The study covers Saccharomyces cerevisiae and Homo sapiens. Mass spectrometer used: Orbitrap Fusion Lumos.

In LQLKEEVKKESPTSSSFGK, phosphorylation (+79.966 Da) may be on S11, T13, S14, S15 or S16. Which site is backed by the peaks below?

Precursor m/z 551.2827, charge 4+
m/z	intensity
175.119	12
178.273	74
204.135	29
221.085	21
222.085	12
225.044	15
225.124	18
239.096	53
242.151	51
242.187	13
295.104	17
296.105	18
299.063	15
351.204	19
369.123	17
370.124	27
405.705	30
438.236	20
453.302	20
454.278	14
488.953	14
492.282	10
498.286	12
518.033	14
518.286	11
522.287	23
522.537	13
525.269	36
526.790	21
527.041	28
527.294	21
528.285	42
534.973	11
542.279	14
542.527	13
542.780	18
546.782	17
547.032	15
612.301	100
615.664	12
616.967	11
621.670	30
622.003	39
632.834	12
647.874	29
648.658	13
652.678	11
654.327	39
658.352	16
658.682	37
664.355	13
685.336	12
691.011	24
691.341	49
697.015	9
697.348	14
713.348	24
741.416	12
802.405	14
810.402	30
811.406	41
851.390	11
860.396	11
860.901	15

Ion(s) y8++ at 405.705, y7 at 713.348 and y8 at 810.402: match for S11, no match for T13. The ion evidence from y8++ at 405.705, y6 at 612.301 and y8 at 810.402 matches a modified S11 and not a modification on S14. Supporting ion data: y8++ at 405.705, y5 at 525.269 and y6 at 612.301. Fit: S11, not S15. S11 is the site: LQLKEEVKKES(+79.97)PTSSSFGK.

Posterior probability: 99%
What each peak is:
| m/z | ion |
|---|---|
| 204.135 | y2 |
| 225.124 | b2-NH3 |
| 242.151 | b2 |
| 351.204 | y3 |
| 405.705 | y8++ |
| 438.236 | y4 |
| 525.269 | y5 |
| 526.790 | p-H3PO4++++ |
| 527.041 | p-H3PO4++++ M+1 |
| 527.294 | p-H3PO4++++ M+2 |
| 546.782 | p-H2O++++ |
| 547.032 | p-NH3++++ |
| 612.301 | y6 |
| 632.834 | y12-H3PO4++ |
| 647.874 | b11-H3PO4++ |
| 654.327 | y17+++ |
| 697.015 | y18+++ |
| 697.348 | y18+++ M+1 |
| 713.348 | y7 |
| 741.416 | b6 |
| 810.402 | y8 |
| 811.406 | y15-H3PO4++ |
| 851.390 | y15-H2O++ |
| 860.396 | y15++ |
| 860.901 | y15++ M+1 |